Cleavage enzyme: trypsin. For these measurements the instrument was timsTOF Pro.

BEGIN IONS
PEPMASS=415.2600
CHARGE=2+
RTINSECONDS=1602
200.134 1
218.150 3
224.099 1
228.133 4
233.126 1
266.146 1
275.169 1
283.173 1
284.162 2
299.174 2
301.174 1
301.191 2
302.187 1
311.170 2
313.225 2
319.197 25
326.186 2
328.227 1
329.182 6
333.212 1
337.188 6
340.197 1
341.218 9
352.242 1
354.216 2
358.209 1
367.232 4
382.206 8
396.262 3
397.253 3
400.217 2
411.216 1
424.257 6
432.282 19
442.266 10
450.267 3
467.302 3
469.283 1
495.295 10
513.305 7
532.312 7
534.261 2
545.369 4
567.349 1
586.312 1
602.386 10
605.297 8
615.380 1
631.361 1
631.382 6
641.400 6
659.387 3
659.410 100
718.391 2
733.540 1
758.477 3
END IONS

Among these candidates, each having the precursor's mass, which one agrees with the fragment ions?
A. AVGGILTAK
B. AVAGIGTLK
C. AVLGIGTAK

Answer: A, AVGGILTAK. Matched b and y ions stand at 8 for A, 4 for B and 5 for C.

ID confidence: 0.99
Fragment assignments: 218.150 y2+, 228.133 b3+, 301.191 y3-H2O+, 319.197 y3+, 341.218 GGIL internal, 432.282 y4+, 545.369 y5+, 602.386 y6+, 641.400 y7-H2O+, 659.410 y7+, 758.477 y8+